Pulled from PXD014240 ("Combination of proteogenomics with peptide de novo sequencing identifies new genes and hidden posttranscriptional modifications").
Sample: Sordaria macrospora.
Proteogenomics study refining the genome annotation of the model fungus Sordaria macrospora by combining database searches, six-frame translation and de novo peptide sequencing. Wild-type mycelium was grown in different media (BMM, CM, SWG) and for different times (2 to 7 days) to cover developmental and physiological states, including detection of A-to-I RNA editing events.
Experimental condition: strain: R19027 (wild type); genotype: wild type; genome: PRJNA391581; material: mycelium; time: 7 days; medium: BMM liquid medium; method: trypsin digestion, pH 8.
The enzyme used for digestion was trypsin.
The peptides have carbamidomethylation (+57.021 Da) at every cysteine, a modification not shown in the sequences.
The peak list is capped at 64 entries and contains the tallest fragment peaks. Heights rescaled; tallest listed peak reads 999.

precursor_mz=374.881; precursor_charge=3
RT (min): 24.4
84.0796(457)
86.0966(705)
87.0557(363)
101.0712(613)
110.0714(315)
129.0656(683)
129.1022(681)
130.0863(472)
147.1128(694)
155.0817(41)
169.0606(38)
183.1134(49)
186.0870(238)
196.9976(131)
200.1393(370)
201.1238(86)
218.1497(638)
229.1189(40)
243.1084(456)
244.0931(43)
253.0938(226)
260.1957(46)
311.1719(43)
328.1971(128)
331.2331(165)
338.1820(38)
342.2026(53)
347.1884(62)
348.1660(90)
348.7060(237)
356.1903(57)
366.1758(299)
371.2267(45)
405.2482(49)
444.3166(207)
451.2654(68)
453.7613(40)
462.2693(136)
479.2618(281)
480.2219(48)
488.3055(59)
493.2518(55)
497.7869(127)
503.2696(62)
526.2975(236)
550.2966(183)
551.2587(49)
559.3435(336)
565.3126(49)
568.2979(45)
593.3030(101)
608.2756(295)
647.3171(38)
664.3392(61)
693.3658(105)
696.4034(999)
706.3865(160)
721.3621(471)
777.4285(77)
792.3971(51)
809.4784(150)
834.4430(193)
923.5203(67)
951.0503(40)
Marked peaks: 84.0796 [K-NH3 immonium] | 86.0966 [L/I immonium] | 87.0557 [N immonium] | 101.0712 [a2] | 110.0714 [H immonium] | 129.0656 [b2] | 129.1022 [y1-H2O] | 130.0863 [y1-NH3] | 147.1128 [y1] | 186.0870 [internal AN] | 200.1393 [y2-H2O] | 201.1238 [y2-NH3] | 218.1497 [y2] | 229.1189 [internal DI] | 243.1084 [internal GAN] | 253.0938 [internal HD] | 331.2331 [y3] | 342.2026 [internal DII] | 348.7060 [y6^2] | 356.1903 [internal GANI] | 366.1758 [internal IHD] | 405.2482 [y7^2] | 444.3166 [y4] | 462.2693 [y8^2] | 479.2618 [internal IHDI] | 480.2219 [internal NIHD] | 497.7869 [y9^2] | 526.2975 [y10^2] | 559.3435 [y5] | 696.4034 [y6] | 792.3971 [b8] | 809.4784 [y7] | 923.5203 [y8]
Potential peptides:
- AGANIHDIIAK (99%)
Mods: none
Backbone bonds with an ion: 10 of 10
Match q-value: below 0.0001
Protein match: Protein phosphatase 2C homolog 2 (SMACR_06516, A0A8S8ZGC1)
Location: 79-89
Species: Sordaria macrospora